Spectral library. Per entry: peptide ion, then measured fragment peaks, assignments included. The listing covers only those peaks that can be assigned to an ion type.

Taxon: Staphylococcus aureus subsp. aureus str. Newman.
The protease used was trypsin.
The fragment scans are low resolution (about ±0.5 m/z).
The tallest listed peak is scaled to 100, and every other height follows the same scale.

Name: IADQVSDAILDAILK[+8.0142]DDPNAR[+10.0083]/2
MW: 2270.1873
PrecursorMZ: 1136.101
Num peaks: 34
467.3 100 y4+
468.2 10 y4+ iso1
582.4 20 y5+
597.4 9 b6-NH3+
697.4 11 y6+
782.5 8 b8-H2O+
800.4 10 b8+
833.5 23 y7+
834.6 10 y7+ iso1
913.6 19 b9+
922.6 8 y17++
946.6 37 y8+
947.5 10 y8+ iso1
986.7 38 y18++
1026.8 14 b10+
1044.1 12 y19++ or b20++
1059.7 34 y9+
1212.6 16 b12+
1245.8 42 y11+
1246.7 14 y11+ iso1
1325.8 10 b13+
1358.8 44 y12+
1359.9 23 y12+ iso1
1438.8 9 b14+
1471.9 14 y13+
1472.7 7 y13+ iso1
1543.0 22 y14+
1543.9 21 y14+ iso1
1690.0 16 b16+
1691.0 12 b16+ iso1
1745.0 15 y16+
1746.0 10 y16+ iso1
1805.0 77 b17+
1806.1 50 b17+ iso1
Confidence: 99%

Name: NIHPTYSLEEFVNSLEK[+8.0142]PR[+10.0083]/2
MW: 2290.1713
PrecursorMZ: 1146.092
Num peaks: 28
347.2 9 b3-H2O+
365.3 9 b3+
747.6 13 y6+
861.6 15 y7+
955.2 12 y16-H2O++
960.6 15 y8+
964.0 43 y16++
1023.8 76 y17-H2O++
1032.8 81 y17++
1089.3 14 y18++
1107.6 19 y9+
1184.7 8 b10+
1236.8 21 y10+
1237.7 7 y10+ iso1
1303.8 6 a11+
1331.8 9 b11+
1365.8 17 y11+
1366.8 9 y11+ iso1
1478.9 9 y12+
1527.9 7 b13-NH3+
1565.9 26 y13+
1567.0 11 y13+ iso1
1729.1 11 y14+
1730.0 7 y14+ iso1
1830.0 10 y15+
1874.0 9 b16+
1927.0 100 y16+
1928.2 82 y16+ iso1
Confidence: 99%